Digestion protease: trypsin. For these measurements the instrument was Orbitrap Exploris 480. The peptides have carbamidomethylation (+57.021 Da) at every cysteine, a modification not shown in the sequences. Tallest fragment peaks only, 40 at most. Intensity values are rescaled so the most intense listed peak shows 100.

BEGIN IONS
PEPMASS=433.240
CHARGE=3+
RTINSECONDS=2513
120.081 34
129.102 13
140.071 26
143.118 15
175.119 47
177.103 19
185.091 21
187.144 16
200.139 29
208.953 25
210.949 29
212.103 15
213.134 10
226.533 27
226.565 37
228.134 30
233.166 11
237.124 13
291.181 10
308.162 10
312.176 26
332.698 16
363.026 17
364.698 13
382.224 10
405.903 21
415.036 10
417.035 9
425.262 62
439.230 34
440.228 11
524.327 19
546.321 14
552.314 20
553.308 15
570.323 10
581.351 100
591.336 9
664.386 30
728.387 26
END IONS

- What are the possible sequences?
  QTLNIM[+15.9949]GVIHR
Confidence in the match: 99%
Other candidates: nothing close

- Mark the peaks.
  175.119 = y1, 200.139 = int LN-CO, 212.103 = b2-H2O, 213.134 = y3++, 228.134 = int LN, 291.181 = y5++, 312.176 = y2, 332.698 = y6-CH4SO++, 364.698 = y6++, 425.262 = y3, 439.230 = b4-H2O, 524.327 = y4, 552.314 = b5-H2O, 570.323 = b5, 581.351 = y5, 664.386 = y6-CH4SO, 728.387 = y6